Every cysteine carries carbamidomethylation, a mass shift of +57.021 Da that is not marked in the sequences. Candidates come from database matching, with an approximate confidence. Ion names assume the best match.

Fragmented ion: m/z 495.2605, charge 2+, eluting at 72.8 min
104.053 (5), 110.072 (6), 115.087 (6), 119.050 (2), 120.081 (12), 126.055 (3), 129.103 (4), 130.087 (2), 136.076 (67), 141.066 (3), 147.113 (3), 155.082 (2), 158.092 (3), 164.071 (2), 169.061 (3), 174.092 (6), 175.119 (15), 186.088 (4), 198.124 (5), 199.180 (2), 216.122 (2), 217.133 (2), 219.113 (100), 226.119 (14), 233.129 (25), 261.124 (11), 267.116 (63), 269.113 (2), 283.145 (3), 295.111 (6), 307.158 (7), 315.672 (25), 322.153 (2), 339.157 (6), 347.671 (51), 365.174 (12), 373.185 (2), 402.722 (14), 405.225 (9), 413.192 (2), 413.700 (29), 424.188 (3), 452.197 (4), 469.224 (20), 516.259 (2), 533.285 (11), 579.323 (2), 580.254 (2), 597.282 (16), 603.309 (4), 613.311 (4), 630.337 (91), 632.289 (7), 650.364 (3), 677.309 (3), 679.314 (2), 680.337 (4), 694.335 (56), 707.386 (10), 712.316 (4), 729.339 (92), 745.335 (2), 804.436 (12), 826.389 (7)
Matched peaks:
175.119 → y1
579.323 → y4
650.364 → y5
707.386 → y6
804.436 → y7
402.722 → y7 2+
186.088 → b2
283.145 → b3
169.061 → b2-NH3
322.153 → b4-H2O
158.092 → a2
Call: ANPGAW(kyn)TLR
Posterior probability: 35%
Alternatives: none of these, 65%
Observed mass: 988.506 Da

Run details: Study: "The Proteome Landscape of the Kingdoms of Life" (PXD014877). Conditions of this sample: organism: Gallus gallus; fraction: high-pH fraction 7. enzyme=trypsin. Recorded with HCD fragmentation (instrument: Q Exactive).